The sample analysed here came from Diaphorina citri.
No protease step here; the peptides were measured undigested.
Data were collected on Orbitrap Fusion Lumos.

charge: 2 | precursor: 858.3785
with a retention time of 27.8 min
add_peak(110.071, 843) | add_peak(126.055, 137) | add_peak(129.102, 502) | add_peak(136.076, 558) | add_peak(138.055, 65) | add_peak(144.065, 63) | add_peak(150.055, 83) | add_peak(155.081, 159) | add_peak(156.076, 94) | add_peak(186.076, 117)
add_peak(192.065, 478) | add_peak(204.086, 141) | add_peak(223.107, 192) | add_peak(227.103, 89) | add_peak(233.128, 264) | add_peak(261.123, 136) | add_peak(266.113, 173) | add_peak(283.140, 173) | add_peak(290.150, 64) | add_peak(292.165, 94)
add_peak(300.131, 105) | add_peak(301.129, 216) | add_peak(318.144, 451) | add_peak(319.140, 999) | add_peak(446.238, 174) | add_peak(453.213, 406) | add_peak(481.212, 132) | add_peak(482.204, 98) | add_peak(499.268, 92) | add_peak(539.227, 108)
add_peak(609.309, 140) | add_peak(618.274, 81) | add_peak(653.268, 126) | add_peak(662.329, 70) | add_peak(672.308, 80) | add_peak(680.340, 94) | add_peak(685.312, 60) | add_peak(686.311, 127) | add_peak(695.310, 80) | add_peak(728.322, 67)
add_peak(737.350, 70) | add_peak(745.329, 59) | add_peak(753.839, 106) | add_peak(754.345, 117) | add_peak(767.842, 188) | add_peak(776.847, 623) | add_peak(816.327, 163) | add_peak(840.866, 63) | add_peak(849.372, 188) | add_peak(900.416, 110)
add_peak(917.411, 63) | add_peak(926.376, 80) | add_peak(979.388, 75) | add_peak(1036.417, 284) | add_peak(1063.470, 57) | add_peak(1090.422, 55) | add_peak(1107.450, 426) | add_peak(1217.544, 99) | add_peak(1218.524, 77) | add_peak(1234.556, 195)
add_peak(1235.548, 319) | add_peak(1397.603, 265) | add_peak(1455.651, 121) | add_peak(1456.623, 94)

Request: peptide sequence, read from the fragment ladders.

Given a precursor m/z of 858.3785 and a charge of 2+, the neutral mass equals 1714.742 Da.

y ladder as read from the C-terminus, with water plus a proton (19.018) as the base:
y2 319.140: +300.122 = maybe H + Y, or N + W; order not shown
y3 482.204: +163.064 = Y
y4 539.227: +57.023 = G
y5 653.268: +114.041 = N
y6 816.327: +163.059 = Y
y7 979.388: +163.061 = Y
y8 1036.417: +57.029 = G
y9 1107.450: +71.033 = A
y10 1235.548: +128.098 = K
y12 1455.651: +220.103 = maybe G + Y; order not shown
From: last y ion; to: whole peptide (MH+); difference: 260.10 = maybe E + M, or P + Y; order not shown

Beginning at a proton (1.007), read the b ions from the N-terminus:
b2 261.123: +260.116 = maybe L/I + M(+15.99), or P + Y; order not shown
b3 318.144: +57.021 = G
b4 481.212: +163.068 = Y
b5 609.309: +128.097 = K
b6 680.340: +71.031 = A
b7 737.350: +57.010 = G
b8 900.416: +163.066 = Y
b9 1063.470: +163.054 = Y
b ion 1397.603: +334.133 = unidentified residues
Subtracting water and the last b ion from MH+: 300.14 = maybe H + Y, or N + W; order not shown

These steps get as far as (260.116 Da)GYKAGYYNGY(300.122 Da), leaving the gaps open.

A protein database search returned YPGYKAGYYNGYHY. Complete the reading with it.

260.116 = YP (calculated 260.116)
300.122 = HY (calculated 300.122)
The whole peptide comes to 1714.742 Da, against 1714.742 measured.

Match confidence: near certain, 99%
Fragment annotation:
m/z 319.140: y2
m/z 482.204: y3
m/z 539.227: y4
m/z 653.268: y5
m/z 816.327: y6
m/z 979.388: y7
m/z 1036.417: y8
m/z 1107.450: y9
m/z 1235.548: y10
m/z 618.274: y10^2+
m/z 1455.651: y12
m/z 728.322: y12^2+
m/z 776.847: y13^2+
m/z 261.123: b2
m/z 318.144: b3
m/z 481.212: b4
m/z 609.309: b5
m/z 680.340: b6
m/z 737.350: b7
m/z 900.416: b8
m/z 1063.470: b9
m/z 1234.556: b11
m/z 1397.603: b12
m/z 767.842: b13^2+
m/z 301.129: y2-H2O
m/z 1090.422: y9-NH3
m/z 1218.524: y10-NH3
m/z 300.131: b3-H2O
m/z 662.329: b6-H2O
m/z 1217.544: b11-NH3
m/z 233.128: a2
m/z 290.150: a3
m/z 453.213: a4
m/z 849.372: prec-H2O^2+
m/z 155.081: int. PG
m/z 292.165: int. YK
m/z 446.238: int. PGYK
m/z 110.071: immonium H
m/z 136.076: immonium Y